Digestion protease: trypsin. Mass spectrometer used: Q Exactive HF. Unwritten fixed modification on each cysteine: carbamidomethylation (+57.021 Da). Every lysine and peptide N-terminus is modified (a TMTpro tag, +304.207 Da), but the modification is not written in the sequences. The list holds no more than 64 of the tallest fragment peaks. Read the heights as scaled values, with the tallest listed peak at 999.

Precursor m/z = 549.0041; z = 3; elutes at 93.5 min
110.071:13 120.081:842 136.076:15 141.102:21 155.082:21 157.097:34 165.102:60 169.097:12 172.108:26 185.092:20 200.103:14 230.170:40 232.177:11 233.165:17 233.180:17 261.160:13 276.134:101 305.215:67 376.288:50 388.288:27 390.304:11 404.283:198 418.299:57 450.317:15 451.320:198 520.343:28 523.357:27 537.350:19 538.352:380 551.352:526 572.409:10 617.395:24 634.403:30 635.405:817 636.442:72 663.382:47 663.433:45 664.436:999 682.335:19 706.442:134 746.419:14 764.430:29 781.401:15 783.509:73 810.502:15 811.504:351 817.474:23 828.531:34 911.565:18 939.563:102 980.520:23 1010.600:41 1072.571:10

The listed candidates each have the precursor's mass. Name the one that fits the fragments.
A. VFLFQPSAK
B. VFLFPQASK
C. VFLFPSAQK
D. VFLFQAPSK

The answer is D, VFLFQAPSK. Match counts for b and y ions: 7 for A, 6 for B, 5 for C and 10 for D.

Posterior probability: 99%
Peak labels: [(120.081, "imm(F)"), (141.102, "int AP-CO"), (157.097, "int PS-CO"), (169.097, "int AP"), (172.108, "int QA-CO"), (185.092, "int PS"), (200.103, "int QA"), (233.165, "int FL-CO"), (261.160, "int FL"), (276.134, "int FQ"), (305.215, "intact tag"), (376.288, "a1"), (404.283, "b1"), (451.320, "y1"), (520.343, "y2-H2O"), (523.357, "a2"), (538.352, "y2"), (551.352, "b2"), (617.395, "y3-H2O"), (635.405, "y3"), (636.442, "a3"), (664.436, "b3"), (706.442, "y4"), (783.509, "a4"), (811.504, "b4"), (817.474, "y5-NH3"), (911.565, "a5"), (939.563, "b5"), (1010.600, "b6")]